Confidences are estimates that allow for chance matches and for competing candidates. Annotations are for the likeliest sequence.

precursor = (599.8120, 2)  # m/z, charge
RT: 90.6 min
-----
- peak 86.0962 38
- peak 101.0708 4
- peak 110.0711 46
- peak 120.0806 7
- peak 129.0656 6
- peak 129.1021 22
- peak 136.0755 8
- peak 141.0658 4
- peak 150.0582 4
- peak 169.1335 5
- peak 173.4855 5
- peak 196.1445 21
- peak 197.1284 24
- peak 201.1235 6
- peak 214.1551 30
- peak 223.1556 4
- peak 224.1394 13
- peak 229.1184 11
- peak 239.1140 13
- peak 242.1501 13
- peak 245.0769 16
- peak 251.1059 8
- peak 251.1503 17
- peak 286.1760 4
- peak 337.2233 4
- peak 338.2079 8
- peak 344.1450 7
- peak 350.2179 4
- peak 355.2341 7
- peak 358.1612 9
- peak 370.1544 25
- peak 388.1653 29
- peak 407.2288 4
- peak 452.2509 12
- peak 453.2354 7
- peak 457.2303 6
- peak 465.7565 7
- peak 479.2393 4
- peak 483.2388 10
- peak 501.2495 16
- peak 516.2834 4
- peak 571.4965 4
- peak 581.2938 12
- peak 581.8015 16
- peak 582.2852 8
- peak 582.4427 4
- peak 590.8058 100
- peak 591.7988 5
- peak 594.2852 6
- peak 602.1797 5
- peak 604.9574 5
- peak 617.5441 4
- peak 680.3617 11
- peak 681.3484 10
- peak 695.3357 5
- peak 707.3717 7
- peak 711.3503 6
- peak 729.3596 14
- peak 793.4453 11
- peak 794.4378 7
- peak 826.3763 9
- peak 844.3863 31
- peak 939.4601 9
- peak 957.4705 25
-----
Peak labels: 150.0582 -> y(1) +M, 251.1059 -> y(2) +T, 388.1653 -> y(3) +H, 501.2495 -> y(4) +L, 729.3596 -> y(6) +EV, 844.3863 -> y(7) +D, 957.4705 -> y(8) +L, 479.2393 -> y(8)++, 242.1501 -> b(2) +QL, 355.2341 -> b(3) +L, 370.1544 -> y(3)-H2O, 483.2388 -> y(4)-H2O, 711.3503 -> y(6)-H2O, 826.3763 -> y(7)-H2O, 939.4601 -> y(8)-H2O, 224.1394 -> b(2)-H2O, 337.2233 -> b(3)-H2O, 338.2079 -> b(3)-NH3, 452.2509 -> b(4)-H2O, 453.2354 -> b(4)-NH3, 581.2938 -> b(5)-H2O, 680.3617 -> b(6)-H2O, 681.3484 -> b(6)-NH3, 793.4453 -> b(7)-H2O, 465.7565 -> b(8)-H2O++, 516.2834 -> b(9)-H2O++, 101.0708 -> a(1), 214.1551 -> a(2), 590.8058 -> precursor-H2O++, 201.1235 -> internal-LD-CO, 223.1556 -> internal-LH-CO, 229.1184 -> internal-LD, 239.1140 -> internal-HT, 245.0769 -> internal-DE, 251.1503 -> internal-LH, 344.1450 -> internal-DEV, 350.2179 -> internal-VLH, 358.1612 -> internal-LDE, 457.2303 -> internal-LDEV, 86.0962 -> immonium L/I, 110.0711 -> immonium H
Potential peptides: {"QLLDEVLHTM": 0.99}
Chemical formula: C52H87N13O17S | Error: +2.6 ppm | Share of listed intensity explained: 77% | Bond coverage: 7 of 9 | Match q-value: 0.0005 | Organism: Homo sapiens | Observed mass: 1197.609 Da | Residues whose order the peaks leave open: Q1-L2, E5-V6

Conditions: Organism of origin: Homo sapiens. Sample details: run type: fraction series; strain: SK-N-MC expressing HLA-A*02:01; material: cells; health: Ewing sarcoma; treatment: interferon gamma; dose: 100 IU/mL; time: 24 h; extract: HLA class I peptides (bb7.2 immunoprecipitation); fraction: 3. Which protease was used? None; the peptides were measured undigested. Acquisition details: instrument Orbitrap Fusion, fragmentation HCD.